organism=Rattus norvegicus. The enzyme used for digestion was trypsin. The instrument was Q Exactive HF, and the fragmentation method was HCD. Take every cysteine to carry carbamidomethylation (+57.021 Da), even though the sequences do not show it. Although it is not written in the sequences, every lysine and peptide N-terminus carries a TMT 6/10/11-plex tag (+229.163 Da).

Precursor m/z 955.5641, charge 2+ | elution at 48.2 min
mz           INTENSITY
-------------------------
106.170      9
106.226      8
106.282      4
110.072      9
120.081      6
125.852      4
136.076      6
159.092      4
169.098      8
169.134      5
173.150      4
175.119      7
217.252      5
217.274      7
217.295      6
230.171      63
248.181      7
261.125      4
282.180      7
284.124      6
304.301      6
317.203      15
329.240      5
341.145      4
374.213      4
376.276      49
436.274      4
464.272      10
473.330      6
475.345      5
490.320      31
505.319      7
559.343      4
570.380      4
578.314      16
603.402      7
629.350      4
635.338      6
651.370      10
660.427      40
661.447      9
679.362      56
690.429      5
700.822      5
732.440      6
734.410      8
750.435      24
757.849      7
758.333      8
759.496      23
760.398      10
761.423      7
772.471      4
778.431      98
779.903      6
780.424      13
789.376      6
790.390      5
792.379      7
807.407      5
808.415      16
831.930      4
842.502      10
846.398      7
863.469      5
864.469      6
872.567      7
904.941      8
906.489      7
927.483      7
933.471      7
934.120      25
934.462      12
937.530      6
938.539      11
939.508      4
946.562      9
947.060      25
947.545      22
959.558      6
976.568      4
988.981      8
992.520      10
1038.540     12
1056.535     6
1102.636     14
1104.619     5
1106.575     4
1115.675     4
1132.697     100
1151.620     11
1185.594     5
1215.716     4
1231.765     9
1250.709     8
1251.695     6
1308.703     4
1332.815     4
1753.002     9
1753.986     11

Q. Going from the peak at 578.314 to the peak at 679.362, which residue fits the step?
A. They sit 101.048 apart, and that matches threonine (T) (residue mass 101.048).

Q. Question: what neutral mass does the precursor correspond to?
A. Neutral mass: 1909.114 Da; formula: (m/z − 1.00728) × 2.

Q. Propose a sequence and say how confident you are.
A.
  SFNTVPYIVGINK | almost certain

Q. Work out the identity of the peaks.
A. imm F = 120.081, imm Y = 136.076, cleaved tag = 230.171, int PY = 261.125, b1 = 317.203, y1 = 376.276, a2 = 436.274, b2 = 464.272, y2 = 490.320, b3 = 578.314, y3 = 603.402, a4 = 651.370, y4 = 660.427, b4 = 679.362, a5 = 750.435, y5 = 759.496, b5 = 778.431, parent-H2O++ = 946.562, parent-NH3++ = 947.060, b7 = 1038.540, y8-NH3 = 1115.675, y8 = 1132.697, y9 = 1231.765, b9 = 1250.709, y10 = 1332.815
Probably mixed in: AQEACGPLEM(+15.99)DSALSVVQNLEK, 3+, precursor 955.16. Ions: y2 = 505.319, b4 = 629.350, b5 = 789.376, b6 = 846.398, b8 = 1056.535